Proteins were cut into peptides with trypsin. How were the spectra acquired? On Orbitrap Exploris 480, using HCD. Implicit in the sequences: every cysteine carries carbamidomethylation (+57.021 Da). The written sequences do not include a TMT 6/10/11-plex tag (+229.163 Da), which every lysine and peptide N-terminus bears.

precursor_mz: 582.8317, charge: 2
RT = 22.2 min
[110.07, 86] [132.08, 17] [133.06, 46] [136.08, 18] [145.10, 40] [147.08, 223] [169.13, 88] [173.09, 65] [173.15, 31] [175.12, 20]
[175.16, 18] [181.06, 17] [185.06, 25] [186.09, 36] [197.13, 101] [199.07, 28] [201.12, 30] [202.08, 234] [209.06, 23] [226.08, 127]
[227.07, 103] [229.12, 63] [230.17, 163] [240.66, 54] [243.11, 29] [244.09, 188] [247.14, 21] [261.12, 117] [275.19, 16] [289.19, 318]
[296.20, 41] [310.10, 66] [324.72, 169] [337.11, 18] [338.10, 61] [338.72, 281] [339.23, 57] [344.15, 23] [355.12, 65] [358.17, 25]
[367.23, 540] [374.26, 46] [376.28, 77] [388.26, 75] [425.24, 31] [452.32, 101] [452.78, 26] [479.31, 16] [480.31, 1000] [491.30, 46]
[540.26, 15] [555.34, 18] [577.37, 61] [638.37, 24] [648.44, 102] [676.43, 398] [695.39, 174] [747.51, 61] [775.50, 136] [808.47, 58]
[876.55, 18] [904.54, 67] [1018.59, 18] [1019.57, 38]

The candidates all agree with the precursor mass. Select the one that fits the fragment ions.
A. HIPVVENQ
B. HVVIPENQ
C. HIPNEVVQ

A fits best. The counts of b and y ions that match are 12 for A, 8 for B and 5 for C.

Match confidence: firm
Explained peaks: 480.31 b2; 367.23 b1; 676.43 b4; 338.72 b4(2+); 147.08 y1; 244.09 y2-NH3; 230.17 intact tag; 775.50 b5; 261.12 y2; 648.44 a4; 452.32 a2; 197.13 internal PV; 169.13 internal PV-CO; 110.07 immonium H; 388.26 b5(2+); 904.54 b6; 229.12 internal VE; 747.51 a5; 577.37 b3; 339.23 a1; 296.20 internal PVV; 425.24 internal PVVE; 201.12 internal VE-CO; 243.11 y2-H2O; 452.78 b6(2+); 1018.59 b7; 876.55 a6